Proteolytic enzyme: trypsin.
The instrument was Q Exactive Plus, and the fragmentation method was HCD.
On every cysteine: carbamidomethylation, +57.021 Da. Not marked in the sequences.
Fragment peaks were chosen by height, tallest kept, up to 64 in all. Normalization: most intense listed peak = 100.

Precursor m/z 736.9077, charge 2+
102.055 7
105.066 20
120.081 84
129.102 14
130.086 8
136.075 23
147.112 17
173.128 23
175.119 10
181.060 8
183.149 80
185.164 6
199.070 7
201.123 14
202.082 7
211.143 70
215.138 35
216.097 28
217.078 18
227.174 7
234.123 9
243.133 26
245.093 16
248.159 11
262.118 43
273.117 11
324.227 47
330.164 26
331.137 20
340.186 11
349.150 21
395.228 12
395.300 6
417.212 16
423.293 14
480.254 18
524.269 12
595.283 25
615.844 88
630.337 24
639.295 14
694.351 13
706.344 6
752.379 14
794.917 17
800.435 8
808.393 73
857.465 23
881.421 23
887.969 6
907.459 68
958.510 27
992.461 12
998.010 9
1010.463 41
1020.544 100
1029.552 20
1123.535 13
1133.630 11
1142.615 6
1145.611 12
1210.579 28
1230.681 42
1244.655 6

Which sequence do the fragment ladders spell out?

The precursor is at m/z 736.9077, its charge is 2+, and its neutral mass is 1471.801 Da.

The y ladder begins at 19.018 (water plus a proton) and is read from the C-terminus:
y1 175.119: +156.101 = R
y(n) 480.254: +305.135 = a gap, left open
y(n) 595.283: +115.029 = D
y(n) 694.351: +99.068 = V
y(n) 808.393: +114.042 = N
y(n) 907.459: +99.066 = V
y(n) 1020.544: +113.085 = L/I
y(n) 1133.630: +113.086 = L/I
y(n) 1230.681: +97.051 = P
MH+ exceeds the last y ion by 242.13, corresponding to a mass that would fit E + L/I, or K + N

b-ion ladder, read starting at the N-terminus, from a single proton (1.007):
b2 243.133: +242.126 = a mass that would fit E + L/I, or K + N
b3 340.186: +97.053 = P

Partial sequence: [gap 242.126]PLLVNVD[gap 305.135]R. Any L could be I.

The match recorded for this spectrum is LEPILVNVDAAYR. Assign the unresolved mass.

242.126 Da is LE, whose residues add up to 242.127.
305.135 Da is AAY, whose residues add up to 305.138.
Its calculated mass is 1471.803 Da, and the precursor gives 1471.801.

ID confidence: almost certain, 99%
Matched peaks:
- 1020.544: y9
- 615.844: y11^2+
- 808.393: y7
- 907.459: y8
- 324.227: PIL internal
- 1230.681: y11
- 215.138: a2
- 243.133: b2
- 595.283: y5
- 136.075: Imm-Y
- 480.254: y4
- 423.293: PILV internal
- 694.351: y6
- 340.186: b3
- 1133.630: y10
- 175.119: y1
- 102.055: Imm-E
Further peaks fit a co-eluting peptide: SELLATGGIPMGIGR/2 at m/z 736.40, with b3 330.164, y6 630.337, y9 857.465, y10 958.510, y11 1029.552